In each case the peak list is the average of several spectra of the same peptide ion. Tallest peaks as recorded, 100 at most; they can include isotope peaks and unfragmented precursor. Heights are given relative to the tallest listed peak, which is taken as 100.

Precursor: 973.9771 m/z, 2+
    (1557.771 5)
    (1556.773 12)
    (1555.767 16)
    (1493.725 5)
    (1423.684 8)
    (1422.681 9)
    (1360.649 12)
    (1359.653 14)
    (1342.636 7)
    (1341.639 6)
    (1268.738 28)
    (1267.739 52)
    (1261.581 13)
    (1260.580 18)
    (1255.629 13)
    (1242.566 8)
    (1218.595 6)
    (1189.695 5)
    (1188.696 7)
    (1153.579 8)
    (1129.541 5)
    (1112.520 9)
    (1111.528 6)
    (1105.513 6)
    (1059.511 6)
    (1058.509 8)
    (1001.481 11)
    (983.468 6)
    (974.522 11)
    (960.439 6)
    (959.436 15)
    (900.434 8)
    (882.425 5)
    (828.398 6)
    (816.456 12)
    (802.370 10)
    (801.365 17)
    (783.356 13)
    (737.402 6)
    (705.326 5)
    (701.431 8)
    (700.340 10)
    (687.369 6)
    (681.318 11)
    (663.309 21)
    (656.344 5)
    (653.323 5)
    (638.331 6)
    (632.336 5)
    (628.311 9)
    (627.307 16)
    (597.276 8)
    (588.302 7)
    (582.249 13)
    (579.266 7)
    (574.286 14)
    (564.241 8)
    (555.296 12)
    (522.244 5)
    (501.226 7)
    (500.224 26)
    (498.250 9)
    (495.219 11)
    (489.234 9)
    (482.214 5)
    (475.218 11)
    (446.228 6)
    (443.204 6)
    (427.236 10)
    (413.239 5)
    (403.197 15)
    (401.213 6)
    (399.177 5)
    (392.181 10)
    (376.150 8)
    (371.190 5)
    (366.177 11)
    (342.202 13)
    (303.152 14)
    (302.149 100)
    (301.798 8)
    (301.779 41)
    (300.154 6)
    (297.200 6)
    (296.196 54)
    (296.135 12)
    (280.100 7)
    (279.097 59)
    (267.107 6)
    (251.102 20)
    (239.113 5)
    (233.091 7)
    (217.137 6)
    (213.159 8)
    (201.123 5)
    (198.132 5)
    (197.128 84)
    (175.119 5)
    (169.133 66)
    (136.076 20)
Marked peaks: imm(Y) (136.076) | a2+ (251.102) | b2+ (279.097) | b2+ isotope (280.100) | internal GHT (296.135) | internal PVV (296.196) | internal PVV isotope (297.200) | y2+ (302.149) | y2+ isotope (303.152) | b3+ (392.181) | internal GFGH (399.177) | y3+ (403.197) | internal PVVM (427.236) | internal FGHT (443.204) | b4+ (489.234) | y4-H2O+ (522.244) | internal PVVMQ (555.296) | y5-H2O+ (579.266) | b5+ (588.302) | y5+ (597.276) | internal PVVMQT (656.344) | b6+ (687.369) | y7-H2O+ (783.356) | y7+ (801.365) | y7+ isotope (802.370) | y8-H2O+ (882.425) | y8+ (900.434) | y9-H2O+ (983.468) | y9+ (1001.481) | y10-H2O+ (1111.528) | y10-NH3+ (1112.520) | y10+ (1129.541) | y11-H2O+ (1242.566) | y11+ (1260.580) | y11+ isotope (1261.581) | y12-H2O+ (1341.639) | y12-H2O+ isotope (1342.636) | y12+ (1359.653) | y12+ isotope (1360.649) | y14+ (1555.767) | y14+ isotope (1556.773) | y14+ 2nd isotope (1557.771)
Match: YDIPVVMQTVGFGHTPW
Conf.: almost certain
Other contenders: n/a
Elemental formula: C92H131N21O24S | Theoretical neutral mass: 1945.9397 Da | Intensity explained: 45% | Cleavages seen: 12 of 16 | Residues the ladder does not order: Y1-D2, G11-F12, G13-H14, P16-W17

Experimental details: Taxon: Escherichia coli. Fragment ions were generated by HCD.